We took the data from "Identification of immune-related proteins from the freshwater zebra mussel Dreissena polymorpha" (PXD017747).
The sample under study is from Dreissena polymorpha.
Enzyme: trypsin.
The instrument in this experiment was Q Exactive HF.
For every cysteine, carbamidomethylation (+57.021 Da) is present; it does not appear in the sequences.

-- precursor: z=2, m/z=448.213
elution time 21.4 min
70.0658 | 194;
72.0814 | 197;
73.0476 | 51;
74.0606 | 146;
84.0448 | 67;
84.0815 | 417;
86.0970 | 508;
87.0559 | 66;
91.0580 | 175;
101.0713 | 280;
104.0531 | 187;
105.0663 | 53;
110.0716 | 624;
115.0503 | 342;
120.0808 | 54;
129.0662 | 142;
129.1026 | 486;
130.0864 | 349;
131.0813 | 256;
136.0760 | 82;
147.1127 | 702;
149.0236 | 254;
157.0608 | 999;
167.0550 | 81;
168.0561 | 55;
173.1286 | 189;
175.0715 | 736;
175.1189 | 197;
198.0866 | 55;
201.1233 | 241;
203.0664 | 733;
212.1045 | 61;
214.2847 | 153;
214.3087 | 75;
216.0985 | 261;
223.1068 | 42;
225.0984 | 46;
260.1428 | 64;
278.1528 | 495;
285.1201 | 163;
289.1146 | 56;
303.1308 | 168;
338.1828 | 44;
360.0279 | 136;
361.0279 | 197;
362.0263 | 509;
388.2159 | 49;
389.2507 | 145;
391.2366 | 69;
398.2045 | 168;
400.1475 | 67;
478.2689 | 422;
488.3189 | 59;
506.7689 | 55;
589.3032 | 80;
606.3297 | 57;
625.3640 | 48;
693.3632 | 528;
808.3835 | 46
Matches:
* SDSQSLMK (prob. 99%)
Modified residues: none
Cleavages seen: 7 of 7
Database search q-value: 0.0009
Source protein: Arginine kinase (DPMN_045310, A0A9D4I1A3)
Species: Dreissena polymorpha
Measured neutral mass: 894.411 Da
Assignments:
70.0658 | 194 [?];
72.0814 | 197 [?];
73.0476 | 51 [?];
74.0606 | 146 [?];
84.0448 | 67 [Q-NH3 immonium];
84.0815 | 417 [K-NH3 immonium];
86.0970 | 508 [L/I immonium];
87.0559 | 66 [?];
91.0580 | 175 [?];
101.0713 | 280 [Q immonium];
104.0531 | 187 [M immonium];
105.0663 | 53 [?];
110.0716 | 624 [?];
115.0503 | 342 [?];
120.0808 | 54 [?];
129.0662 | 142 [?];
129.1026 | 486 [y1-H2O];
130.0864 | 349 [y1-NH3];
131.0813 | 256 [?];
136.0760 | 82 [?];
147.1127 | 702 [y1];
149.0236 | 254 [?];
157.0608 | 999 [?];
167.0550 | 81 [?];
168.0561 | 55 [?];
173.1286 | 189 [?];
175.0715 | 736 [a2];
175.1189 | 197 [?];
198.0866 | 55 [?];
201.1233 | 241 [?];
203.0664 | 733 [b2];
212.1045 | 61 [?];
214.2847 | 153 [?];
214.3087 | 75 [?];
216.0985 | 261 [?];
223.1068 | 42 [?];
225.0984 | 46 [?];
260.1428 | 64 [y2-H2O];
278.1528 | 495 [y2];
285.1201 | 163 [SQS-H2O internal];
289.1146 | 56 [?];
303.1308 | 168 [SQS internal];
338.1828 | 44 [?];
360.0279 | 136 [?];
361.0279 | 197 [?];
362.0263 | 509 [?];
388.2159 | 49 [?];
389.2507 | 145 [?];
391.2366 | 69 [y3];
398.2045 | 168 [?];
400.1475 | 67 [b4-H2O];
478.2689 | 422 [y4];
488.3189 | 59 [?];
506.7689 | 55 [?];
589.3032 | 80 [y5-NH3];
606.3297 | 57 [y5];
625.3640 | 48 [?];
693.3632 | 528 [y6];
808.3835 | 46 [y7]